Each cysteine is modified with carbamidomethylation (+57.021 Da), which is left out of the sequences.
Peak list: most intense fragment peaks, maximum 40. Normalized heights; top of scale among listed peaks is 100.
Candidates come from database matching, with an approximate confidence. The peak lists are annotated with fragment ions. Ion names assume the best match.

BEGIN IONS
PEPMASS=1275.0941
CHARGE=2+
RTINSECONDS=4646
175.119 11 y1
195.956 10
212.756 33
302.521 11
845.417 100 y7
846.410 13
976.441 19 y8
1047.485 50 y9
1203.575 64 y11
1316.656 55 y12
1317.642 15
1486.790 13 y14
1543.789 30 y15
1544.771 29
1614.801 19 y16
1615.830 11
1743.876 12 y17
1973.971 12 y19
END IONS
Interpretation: SGGSTDATEEAGGIIGVAMPTQQSER
Estimated confidence: 90%
Modifications: none | Molecular formula: C102H169N31O43S | Monoisotopic mass: 2548.1711 Da | Precursor mass error: +1.0 ppm | Intensity explained: 76% | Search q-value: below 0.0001 | Observed mass: 2548.174 Da

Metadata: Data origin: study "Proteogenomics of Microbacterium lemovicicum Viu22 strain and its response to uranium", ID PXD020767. Sample origin: Microbacterium sp. LEw-1055. Sample conditions: strain: Viu22. The digest was prepared with trypsin. Spectra from Q Exactive HF.